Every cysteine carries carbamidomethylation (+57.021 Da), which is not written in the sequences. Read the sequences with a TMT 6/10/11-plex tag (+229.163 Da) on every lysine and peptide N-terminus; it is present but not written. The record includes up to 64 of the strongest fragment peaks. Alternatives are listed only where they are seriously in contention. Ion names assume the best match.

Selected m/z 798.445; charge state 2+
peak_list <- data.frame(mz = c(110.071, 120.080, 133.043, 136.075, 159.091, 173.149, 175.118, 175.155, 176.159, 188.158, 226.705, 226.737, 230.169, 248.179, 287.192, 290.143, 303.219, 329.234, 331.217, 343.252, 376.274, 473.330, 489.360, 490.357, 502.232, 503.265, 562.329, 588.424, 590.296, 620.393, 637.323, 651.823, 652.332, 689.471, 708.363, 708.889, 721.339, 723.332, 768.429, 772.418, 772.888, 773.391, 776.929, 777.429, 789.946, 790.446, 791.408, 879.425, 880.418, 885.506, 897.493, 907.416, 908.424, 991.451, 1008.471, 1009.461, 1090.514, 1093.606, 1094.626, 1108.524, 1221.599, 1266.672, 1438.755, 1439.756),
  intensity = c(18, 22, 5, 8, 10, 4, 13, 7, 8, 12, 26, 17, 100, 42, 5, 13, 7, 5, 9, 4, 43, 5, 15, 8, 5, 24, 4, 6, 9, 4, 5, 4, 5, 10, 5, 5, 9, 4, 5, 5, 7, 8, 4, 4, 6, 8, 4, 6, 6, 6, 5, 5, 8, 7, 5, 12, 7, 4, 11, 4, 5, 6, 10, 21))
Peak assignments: 376.27 (y1+ +K), 489.36 (y2+ +L), 588.42 (y3+ +V), 689.47 (y4+ +T), 1093.61 (y7+ +SMW), 331.22 (b1+ +T), 503.27 (b3+ +GD), 590.30 (b4+ +S), 721.34 (b5+ +M), 907.42 (b6+ +W), 1008.47 (b7+ +T), 303.22 (a1+), 879.43 (a6+), 159.09 (W immonium), 230.17 (cleaved tag), 490.36 (y2+ 13C), 880.42 (a6+ 13C)
Interpretation: TGDSMWTVLK (99%)
Modified residues: only the fixed ones
Elemental formula: C66[13C]8H120N14[15N]2O20S
Theoretical neutral mass: 1594.8795 Da
Bond coverage: 8 of 9
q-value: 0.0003
Neutral mass: 1594.875 Da
Order not shown by the fragments: G2-D3

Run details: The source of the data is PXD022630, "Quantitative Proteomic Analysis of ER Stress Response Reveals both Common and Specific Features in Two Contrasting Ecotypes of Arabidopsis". The sample is from Arabidopsis thaliana. Recorded for this sample: material: whole seedlings. The digestion used trypsin. Setup: Q Exactive, HCD.